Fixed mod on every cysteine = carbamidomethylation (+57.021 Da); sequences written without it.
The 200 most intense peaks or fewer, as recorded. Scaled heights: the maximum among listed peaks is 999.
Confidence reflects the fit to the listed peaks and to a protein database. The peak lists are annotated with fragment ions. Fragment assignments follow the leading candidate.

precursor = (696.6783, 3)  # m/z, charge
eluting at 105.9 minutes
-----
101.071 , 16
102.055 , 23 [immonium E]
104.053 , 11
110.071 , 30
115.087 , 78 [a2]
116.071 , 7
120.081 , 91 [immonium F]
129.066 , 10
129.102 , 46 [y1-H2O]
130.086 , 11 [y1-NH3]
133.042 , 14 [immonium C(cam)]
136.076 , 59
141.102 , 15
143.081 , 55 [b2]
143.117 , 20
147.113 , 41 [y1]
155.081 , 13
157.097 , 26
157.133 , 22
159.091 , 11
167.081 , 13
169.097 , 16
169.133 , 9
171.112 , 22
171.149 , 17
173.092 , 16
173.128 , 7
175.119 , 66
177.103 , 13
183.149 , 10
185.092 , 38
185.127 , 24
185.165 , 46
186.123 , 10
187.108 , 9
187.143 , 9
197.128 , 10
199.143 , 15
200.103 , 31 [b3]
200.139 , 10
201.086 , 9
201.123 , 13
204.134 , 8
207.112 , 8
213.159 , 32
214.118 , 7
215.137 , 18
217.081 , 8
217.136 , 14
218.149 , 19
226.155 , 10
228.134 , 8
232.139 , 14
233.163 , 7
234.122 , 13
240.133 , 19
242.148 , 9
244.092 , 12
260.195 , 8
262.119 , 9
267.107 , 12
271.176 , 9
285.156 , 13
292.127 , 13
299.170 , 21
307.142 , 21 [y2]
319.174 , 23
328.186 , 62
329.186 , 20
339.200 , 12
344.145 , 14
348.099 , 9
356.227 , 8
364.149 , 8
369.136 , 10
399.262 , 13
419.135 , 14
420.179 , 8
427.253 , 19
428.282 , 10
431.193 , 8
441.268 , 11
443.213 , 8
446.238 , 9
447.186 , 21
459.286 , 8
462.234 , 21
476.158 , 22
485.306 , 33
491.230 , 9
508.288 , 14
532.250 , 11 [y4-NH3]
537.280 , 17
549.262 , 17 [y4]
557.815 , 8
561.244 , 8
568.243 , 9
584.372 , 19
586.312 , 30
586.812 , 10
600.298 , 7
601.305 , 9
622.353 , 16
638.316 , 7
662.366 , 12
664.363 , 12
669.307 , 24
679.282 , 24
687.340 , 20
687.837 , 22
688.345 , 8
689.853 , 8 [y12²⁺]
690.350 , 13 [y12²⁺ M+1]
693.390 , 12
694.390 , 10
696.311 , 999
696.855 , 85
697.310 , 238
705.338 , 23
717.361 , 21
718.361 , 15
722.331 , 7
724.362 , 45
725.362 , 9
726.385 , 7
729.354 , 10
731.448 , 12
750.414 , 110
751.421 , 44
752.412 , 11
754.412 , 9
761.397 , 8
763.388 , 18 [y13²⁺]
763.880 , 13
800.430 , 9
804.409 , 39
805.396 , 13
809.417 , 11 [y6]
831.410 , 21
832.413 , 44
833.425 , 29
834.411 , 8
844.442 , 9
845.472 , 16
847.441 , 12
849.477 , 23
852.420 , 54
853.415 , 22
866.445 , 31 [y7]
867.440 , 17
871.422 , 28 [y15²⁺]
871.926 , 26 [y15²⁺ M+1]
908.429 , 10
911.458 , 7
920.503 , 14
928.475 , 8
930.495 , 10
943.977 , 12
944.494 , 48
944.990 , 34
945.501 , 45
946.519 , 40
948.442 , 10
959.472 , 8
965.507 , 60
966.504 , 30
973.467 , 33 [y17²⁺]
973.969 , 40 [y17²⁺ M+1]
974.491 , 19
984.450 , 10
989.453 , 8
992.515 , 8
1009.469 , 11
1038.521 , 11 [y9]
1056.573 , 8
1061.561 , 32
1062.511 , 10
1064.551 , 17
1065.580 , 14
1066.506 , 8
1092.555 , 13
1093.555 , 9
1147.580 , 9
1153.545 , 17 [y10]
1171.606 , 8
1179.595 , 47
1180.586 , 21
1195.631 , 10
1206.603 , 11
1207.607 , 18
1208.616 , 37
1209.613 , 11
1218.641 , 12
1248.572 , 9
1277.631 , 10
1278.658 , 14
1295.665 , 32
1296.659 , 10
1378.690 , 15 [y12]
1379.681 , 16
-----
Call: AAGFSEFPKDTAGFLELCK
Confidence in the match: 0.99
Formula: C95H142N22O29S; Precursor error: +4.6 ppm; Cleavages seen: 12 of 18; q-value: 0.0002; Precursor neutral mass: 2087.013 Da; Order taken from the database: S5-E6, P8-K9, T11-A12, F14-L15, E16-L17
Another precursor seems to contribute: IANFINGELWGR (2+, m/z 695.37): y1 = 175.119, b2 = 185.127, y2 = 232.139, b3 = 299.170, b4 = 446.238, y6 = 717.361, y7 = 831.410, y8 = 944.494

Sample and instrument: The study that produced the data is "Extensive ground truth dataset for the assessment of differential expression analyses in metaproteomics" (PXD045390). Enzymatic digestion was performed using trypsin. Fragment spectra were generated by HCD and measured on Orbitrap Exploris 480.